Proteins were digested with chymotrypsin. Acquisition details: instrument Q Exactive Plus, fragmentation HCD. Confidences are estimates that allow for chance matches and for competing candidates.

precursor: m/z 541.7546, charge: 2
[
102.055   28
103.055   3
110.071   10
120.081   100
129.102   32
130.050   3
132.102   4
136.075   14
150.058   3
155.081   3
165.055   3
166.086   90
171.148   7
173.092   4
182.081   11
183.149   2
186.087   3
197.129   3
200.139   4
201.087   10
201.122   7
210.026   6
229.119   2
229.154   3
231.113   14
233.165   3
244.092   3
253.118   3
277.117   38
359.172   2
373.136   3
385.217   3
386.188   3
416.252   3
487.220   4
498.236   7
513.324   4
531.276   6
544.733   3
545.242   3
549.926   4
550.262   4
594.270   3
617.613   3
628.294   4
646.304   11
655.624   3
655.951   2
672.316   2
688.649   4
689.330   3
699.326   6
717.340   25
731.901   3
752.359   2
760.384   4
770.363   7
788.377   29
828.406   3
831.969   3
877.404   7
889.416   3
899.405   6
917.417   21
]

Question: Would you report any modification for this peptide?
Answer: Yes. Present: deamidation on N5.

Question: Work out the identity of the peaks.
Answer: 166.09 is y1, 416.25 is b4, 531.28 is b5, 646.30 is b6, 717.34 is b7, 359.17 is b7^2+, 788.38 is b8, 917.42 is b9, 277.12 is y2-H2O, 628.29 is b6-H2O, 699.33 is b7-H2O, 770.36 is b8-H2O, 899.41 is b9-H2O, 760.38 is a8, 173.09 is internal AE-CO, 201.09 is internal AE, 201.12 is internal SI, 229.12 is internal IN[Deamidated], 373.14 is internal N[Deamidated]DAA, 102.06 is imm E, 120.08 is imm F

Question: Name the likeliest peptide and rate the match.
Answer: {"KSSIN[Deamidated]DAAEF": "99%"}

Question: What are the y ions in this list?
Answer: y1.

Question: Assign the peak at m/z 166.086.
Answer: m/z 166.086 is assigned as y1, that is, the last residue (F), charge 1+.